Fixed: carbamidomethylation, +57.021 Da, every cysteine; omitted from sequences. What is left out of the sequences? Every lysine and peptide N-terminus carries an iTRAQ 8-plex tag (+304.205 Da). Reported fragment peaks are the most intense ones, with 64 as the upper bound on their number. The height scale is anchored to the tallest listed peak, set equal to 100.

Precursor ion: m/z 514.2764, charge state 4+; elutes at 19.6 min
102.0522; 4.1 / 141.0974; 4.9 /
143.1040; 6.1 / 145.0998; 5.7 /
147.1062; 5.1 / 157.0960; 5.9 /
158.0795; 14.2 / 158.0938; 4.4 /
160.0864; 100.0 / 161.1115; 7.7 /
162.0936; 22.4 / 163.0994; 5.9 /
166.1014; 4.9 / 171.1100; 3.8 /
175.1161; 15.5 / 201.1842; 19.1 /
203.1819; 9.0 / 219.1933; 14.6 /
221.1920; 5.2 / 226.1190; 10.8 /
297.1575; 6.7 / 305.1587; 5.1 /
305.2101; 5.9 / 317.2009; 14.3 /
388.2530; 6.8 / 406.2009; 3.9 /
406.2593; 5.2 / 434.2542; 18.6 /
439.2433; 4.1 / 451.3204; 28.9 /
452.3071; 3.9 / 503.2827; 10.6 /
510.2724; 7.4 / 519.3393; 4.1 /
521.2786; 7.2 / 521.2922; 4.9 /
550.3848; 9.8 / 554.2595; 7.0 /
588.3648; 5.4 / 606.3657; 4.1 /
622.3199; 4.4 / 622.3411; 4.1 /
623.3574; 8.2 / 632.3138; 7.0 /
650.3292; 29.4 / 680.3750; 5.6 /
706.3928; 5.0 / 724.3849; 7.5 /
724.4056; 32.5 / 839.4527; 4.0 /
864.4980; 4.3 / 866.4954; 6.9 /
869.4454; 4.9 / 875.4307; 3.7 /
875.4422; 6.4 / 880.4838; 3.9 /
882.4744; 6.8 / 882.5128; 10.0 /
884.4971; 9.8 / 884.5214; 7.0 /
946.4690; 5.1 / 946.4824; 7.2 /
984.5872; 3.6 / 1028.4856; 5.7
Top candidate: ESEPQAAADATEVK 99%
Monoisotopic mass: 2053.0789 Da; Backbone bonds with an ion: 7 of 13; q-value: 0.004; Residues the ladder does not order: P4-Q5, A7-E12
Ion assignments: [(650.3292, "b3"), (451.3204, "y1"), (434.2542, "b1"), (503.2827, "b2-H2O"), (550.3848, "y2"), (946.4824, "b6"), (554.2595, "internal PQAAAD"), (632.3138, "b3-H2O"), (297.1575, "internal PQA"), (875.4422, "b5"), (406.2593, "a1"), (521.2922, "b2"), (622.3411, "a3")]

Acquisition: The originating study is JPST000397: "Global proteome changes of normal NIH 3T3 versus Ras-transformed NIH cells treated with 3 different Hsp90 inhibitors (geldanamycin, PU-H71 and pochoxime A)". The sample was obtained from Mus musculus. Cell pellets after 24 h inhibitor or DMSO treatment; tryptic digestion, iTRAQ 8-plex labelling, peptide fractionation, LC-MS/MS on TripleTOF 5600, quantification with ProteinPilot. Experimental condition: material: cultured fibroblast cells; time: 24 h treatment; medium: DMEM with 10% fetal bovine serum; mixed in run: normal NIH-3T3 and Ras-transformed NIH-3T3 cells treated with vehicle (DMSO), geldanamycin, PU-H71 or pochoxime A. The sample was digested using trypsin. Mass spectrometer: TripleTOF 5600.